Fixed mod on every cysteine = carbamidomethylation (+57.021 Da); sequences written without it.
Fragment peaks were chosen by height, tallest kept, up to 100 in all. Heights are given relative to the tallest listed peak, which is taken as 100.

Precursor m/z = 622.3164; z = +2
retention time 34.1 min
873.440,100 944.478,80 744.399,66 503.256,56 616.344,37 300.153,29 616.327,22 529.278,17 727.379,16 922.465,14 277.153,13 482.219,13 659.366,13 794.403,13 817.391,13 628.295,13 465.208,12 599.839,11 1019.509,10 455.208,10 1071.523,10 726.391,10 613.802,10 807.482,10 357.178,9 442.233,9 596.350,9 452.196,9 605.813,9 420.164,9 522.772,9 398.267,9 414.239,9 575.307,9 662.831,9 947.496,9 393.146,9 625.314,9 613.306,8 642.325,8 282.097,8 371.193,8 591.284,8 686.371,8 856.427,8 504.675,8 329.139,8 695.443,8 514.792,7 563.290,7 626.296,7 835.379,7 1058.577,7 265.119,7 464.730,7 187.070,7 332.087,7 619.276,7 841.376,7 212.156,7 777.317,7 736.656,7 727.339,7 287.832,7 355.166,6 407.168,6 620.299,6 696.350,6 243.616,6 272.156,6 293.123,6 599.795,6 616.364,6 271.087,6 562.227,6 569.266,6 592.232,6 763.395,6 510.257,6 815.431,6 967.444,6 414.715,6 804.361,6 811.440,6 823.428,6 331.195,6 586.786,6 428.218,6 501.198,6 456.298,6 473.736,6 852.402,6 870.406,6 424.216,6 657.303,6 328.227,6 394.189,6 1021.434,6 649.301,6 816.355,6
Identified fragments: 503.256 y4, 616.344 y5, 744.399 y6, 873.440 y7, 944.478 y8, 529.278 y9++, 187.070 b2, 300.153 b3, 371.193 b4, 628.295 b6, 870.406 b8, 726.391 y6-H2O, 727.379 y6-NH3, 856.427 y7-NH3, 428.218 y7-H2O++, 482.219 b5-H2O, 852.402 b8-H2O, 272.156 a3, 613.306 prec-H2O++, 613.802 prec-NH3++
Candidate sequences:
1. GELAEQLEQAR: 99%
Mods: none
Formula: C51H86N16O20
Intensity explained: 44%
Bonds covered: 7 of 10
Protein: Myosin-14 (MYH14, Q7Z406)
Protein positions: 1223-1233
Protein's organism: Homo sapiens

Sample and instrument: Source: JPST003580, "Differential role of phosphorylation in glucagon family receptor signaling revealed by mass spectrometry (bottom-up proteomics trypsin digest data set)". Material from Homo sapiens was analysed. Conditions of this sample: strain: FreeStyle 293-F; material: cells; treatment: glucagon (1-29); dose: 1 µM; time: 10 min. Enzyme: trypsin.